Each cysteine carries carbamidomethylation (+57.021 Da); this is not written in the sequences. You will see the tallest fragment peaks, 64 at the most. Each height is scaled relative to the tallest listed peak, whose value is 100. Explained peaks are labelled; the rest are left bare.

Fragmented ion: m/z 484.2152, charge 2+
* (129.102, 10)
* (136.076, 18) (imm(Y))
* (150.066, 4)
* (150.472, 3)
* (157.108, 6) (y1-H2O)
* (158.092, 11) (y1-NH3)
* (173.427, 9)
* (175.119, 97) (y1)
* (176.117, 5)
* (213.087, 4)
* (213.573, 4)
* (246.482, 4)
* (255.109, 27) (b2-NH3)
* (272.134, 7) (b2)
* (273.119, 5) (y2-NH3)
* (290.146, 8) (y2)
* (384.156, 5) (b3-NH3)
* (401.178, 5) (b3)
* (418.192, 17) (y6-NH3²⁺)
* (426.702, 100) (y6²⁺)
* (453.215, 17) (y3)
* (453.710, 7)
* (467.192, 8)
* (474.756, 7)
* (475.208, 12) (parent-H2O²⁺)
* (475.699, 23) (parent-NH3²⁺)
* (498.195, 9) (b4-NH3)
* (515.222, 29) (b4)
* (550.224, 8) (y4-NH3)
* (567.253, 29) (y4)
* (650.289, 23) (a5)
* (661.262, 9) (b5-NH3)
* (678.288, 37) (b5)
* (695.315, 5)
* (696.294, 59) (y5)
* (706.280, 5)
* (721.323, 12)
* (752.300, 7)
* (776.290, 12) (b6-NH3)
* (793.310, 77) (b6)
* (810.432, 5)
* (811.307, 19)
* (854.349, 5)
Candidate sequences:
#1 DRENYDR (99%)
Modified residues: none | Molecular formula: C38H58N14O16 | Calculated mass: 966.4155 Da | Share of listed intensity explained: 84% | Taxon: Homo sapiens | Residues whose order the peaks leave open: none

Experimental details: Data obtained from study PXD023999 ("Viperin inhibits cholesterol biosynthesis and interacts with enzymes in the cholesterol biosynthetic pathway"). Sample: Homo sapiens. Recorded for this sample: strain: HEK293T; material: cells; genotype: 3x-FLAG empty vector; treatment: anti-FLAG pull-down; extract: anti-FLAG immunoprecipitation. Proteolytic enzyme: trypsin. Which instrument and fragmentation? Orbitrap Fusion and HCD.